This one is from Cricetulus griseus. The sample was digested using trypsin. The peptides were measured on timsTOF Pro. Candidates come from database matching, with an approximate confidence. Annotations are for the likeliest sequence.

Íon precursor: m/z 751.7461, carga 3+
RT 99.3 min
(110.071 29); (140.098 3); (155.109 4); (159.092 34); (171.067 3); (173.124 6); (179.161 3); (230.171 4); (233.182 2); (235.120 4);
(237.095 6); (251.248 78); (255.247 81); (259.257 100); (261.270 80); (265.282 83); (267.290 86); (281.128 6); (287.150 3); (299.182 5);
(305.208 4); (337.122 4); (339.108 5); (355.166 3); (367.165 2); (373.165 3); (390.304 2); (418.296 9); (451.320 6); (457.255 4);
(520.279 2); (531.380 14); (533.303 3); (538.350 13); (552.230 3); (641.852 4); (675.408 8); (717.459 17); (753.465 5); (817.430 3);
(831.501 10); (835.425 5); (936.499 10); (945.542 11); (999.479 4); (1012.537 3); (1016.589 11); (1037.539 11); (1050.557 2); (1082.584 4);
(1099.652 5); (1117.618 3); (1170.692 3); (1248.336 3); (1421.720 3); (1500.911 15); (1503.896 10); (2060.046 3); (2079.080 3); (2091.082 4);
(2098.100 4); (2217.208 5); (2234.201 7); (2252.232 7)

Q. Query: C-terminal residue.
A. Residue: lysine (K).

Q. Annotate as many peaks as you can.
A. 451.320 y1, 538.350 y2, 675.408 y3, 1037.539 y6, 418.296 b1, 531.380 b2, 717.459 b3, 831.501 b4, 945.542 b5, 1016.589 b6, 1117.618 b7, 817.430 y4-18, 390.304 a1, 110.071 H immonium, 159.092 W immonium

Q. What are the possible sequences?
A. (tmtpro)-LLWNNATVTTC(cam)HSK(tmtpro) (0.99)

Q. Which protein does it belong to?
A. C-1-tetrahydrofolate synthase, cytoplasmic (H671_5g14786, A0A061HZ51), residues 185 to 198; number of other genes with the same peptide: 2.